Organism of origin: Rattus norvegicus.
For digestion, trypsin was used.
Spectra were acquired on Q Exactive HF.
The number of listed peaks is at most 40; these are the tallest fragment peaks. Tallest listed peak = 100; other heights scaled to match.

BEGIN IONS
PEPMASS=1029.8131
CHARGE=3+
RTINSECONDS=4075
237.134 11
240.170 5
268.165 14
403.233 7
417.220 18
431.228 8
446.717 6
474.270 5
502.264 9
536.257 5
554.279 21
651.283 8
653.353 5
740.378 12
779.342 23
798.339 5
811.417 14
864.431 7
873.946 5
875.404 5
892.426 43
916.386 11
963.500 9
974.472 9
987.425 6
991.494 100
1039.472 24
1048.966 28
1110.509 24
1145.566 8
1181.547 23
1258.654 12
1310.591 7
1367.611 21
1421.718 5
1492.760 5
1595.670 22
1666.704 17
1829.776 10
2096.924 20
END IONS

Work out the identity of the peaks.
237.134 = b2; 268.165 = internal-PGL; 417.220 = y4; 431.228 = internal-PGLY; 446.717 = b8^2; 502.264 = internal-PGLYA; 536.257 = b5; 554.279 = y5; 651.283 = b6; 653.353 = y6; 740.378 = y7; 779.342 = b7; 798.339 = y14^2; 811.417 = y8; 864.431 = a8; 875.404 = b8-17; 892.426 = b8; 963.500 = a9; 974.472 = b9-17; 991.494 = b9; 1039.472 = y9; 1048.966 = y19^2; 1110.509 = y10; 1145.566 = b11; 1181.547 = y11; 1258.654 = b12; 1310.591 = y12; 1367.611 = y13; 1421.718 = b13; 1492.760 = b14; 1595.670 = y14; 1666.704 = y15; 1829.776 = y16; 2096.924 = y19

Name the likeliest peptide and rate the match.
HVNGQDQIVPGLYAC[Nethylmaleimide]GEAAC[Nethylmaleimide]ASVHGANR
Assignment confidence: firm, 99%

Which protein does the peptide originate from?
Succinate dehydrogenase [ubiquinone] flavoprotein subunit, mitochondrial (Sdha, Q920L2), residues 416 to 443.

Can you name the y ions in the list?
y4, y5, y6, y7, y8, y9, y10, y11, y12, y13, y14, y15, y16 and y19.

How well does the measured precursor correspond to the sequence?
Taking 1029.8102 as the calculated m/z, the error equals +2.8 ppm.